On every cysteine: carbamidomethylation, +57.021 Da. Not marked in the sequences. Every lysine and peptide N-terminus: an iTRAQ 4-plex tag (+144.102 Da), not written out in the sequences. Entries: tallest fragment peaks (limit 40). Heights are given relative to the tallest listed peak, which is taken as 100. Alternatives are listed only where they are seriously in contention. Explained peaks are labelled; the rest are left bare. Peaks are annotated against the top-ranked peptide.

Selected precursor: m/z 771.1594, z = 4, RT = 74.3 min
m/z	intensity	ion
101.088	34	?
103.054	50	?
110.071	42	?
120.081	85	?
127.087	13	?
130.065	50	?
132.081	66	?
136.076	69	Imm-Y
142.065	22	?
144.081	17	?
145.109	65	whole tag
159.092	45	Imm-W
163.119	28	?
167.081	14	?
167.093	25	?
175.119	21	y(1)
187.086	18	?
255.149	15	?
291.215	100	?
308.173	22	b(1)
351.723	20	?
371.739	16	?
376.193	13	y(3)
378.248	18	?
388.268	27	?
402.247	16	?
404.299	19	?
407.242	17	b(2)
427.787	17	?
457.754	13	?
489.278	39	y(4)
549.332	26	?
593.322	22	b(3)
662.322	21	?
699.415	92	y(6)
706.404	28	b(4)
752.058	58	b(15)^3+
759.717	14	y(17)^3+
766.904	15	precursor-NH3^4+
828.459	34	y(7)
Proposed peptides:
1. YVWLVYEQDRPLKCDEPILSNR: 0.90
Modifications: only the fixed ones
Calculated mass: 3080.5997 Da
Error: +2.8 ppm
Intensity explained: 42%
Cleavages seen: 10 of 21
Source protein: Phosphatidylethanolamine-binding protein 1 (PEBP1, P30086)
Position in protein: 120-141
Species: Homo sapiens
Precursor neutral mass: 3080.608 Da

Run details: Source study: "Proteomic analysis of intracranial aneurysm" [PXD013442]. This one is from Homo sapiens. Sample details: material: brain vessel tissue; groups in itraq mix: control and three intracranial aneurysm subgroups (pooled). Proteolysis was carried out with trypsin. Measured on LTQ Orbitrap (HCD).